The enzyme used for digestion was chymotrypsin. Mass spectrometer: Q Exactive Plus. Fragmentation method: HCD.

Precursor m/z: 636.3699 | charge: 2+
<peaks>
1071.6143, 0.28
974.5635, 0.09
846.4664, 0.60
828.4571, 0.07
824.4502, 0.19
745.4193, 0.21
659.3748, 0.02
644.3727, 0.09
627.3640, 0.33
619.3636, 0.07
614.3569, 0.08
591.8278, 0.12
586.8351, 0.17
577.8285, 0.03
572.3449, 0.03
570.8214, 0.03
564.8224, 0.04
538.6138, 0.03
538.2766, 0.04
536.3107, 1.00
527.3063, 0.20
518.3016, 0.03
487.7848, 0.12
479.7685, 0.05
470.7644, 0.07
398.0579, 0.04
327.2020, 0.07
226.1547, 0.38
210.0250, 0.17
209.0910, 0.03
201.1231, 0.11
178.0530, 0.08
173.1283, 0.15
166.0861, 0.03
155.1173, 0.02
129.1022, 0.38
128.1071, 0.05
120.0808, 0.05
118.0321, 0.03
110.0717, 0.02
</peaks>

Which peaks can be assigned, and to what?
173.1283 = a2, 201.1231 = b2, 226.1547 = PK internal, 327.2020 = TPK internal, 487.7848 = y9(2+), 527.3063 = y10-H2O(2+), 536.3107 = y10(2+), 570.8214 = b11(2+), 577.8285 = y11-H2O(2+), 586.8351 = y11(2+), 627.3640 = p-H2O(2+), 644.3727 = y6, 745.4193 = y7, 828.4571 = y8-H2O, 846.4664 = y8, 974.5635 = y9, 1071.6143 = y10

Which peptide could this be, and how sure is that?
VTPKTTGARVEL (0.99)

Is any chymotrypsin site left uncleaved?
No site was missed.

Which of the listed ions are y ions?
y6, y7, y8, y9, y10 and y11.

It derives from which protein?
2',3'-cyclic-nucleotide 3'-phosphodiesterase (CNP, P09543), residues 291 to 302.